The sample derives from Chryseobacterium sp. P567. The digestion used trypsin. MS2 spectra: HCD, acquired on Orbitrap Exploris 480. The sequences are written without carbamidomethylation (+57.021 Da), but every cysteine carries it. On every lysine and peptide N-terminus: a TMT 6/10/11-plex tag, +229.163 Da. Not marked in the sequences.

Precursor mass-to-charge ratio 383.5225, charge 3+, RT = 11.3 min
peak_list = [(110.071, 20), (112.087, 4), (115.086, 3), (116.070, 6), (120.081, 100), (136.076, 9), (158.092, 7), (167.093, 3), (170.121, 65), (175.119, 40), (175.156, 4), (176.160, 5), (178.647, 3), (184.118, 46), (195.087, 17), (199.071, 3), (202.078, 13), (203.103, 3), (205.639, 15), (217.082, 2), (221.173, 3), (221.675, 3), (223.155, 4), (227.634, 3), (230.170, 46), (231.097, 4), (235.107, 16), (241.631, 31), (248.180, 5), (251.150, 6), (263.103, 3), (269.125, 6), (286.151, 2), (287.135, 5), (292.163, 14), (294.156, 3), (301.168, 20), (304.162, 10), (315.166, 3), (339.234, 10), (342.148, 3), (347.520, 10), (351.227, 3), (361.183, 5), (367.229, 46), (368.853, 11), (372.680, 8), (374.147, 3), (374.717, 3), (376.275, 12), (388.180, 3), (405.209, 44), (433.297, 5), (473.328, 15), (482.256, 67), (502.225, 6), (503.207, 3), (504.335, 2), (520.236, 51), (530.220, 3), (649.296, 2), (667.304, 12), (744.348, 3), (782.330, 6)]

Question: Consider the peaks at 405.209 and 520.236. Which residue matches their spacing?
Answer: With a residue mass of 115.027, asparagine (N) with deamidation matches the gap of 115.027.

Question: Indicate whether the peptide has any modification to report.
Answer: Yes. The peptide carries the following: deamidation on N4.

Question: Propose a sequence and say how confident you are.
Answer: HDFN[Deamidated]TER 99%

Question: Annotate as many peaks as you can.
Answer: y1 (175.119) | y2 (304.162) | y3 (405.209) | y4 (520.236) | y5 (667.304) | y6 (782.330) | b1 (367.229) | b1^2+ (184.118) | b2 (482.256) | b2^2+ (241.631) | b3^2+ (315.166) | b4 (744.348) | b4^2+ (372.680) | y1-NH3 (158.092) | y2-H2O (286.151) | y2-NH3 (287.135) | y3-NH3 (388.180) | y4-H2O (502.225) | y4-NH3 (503.207) | y5-H2O (649.296) | a1 (339.234) | int. N[Deamidated]T-H2O (199.071) | int. TE-CO (203.103) | int. N[Deamidated]T (217.082) | int. TE (231.097) | int. DF-CO (235.107) | int. DF (263.103) | Imm-H (110.071) | Imm-R-NH3 (112.087) | Imm-F (120.081) | cleaved tag (230.170)

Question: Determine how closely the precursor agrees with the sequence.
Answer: Taking 383.5226 as the calculated m/z, the error equals -0.4 ppm.

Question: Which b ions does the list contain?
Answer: b1, b2, b3 and b4.

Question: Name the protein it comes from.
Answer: Small ribosomal subunit protein uS15 (rpsO, A0A411DQR4, Chryseobacterium indologenes), residues 48 to 54.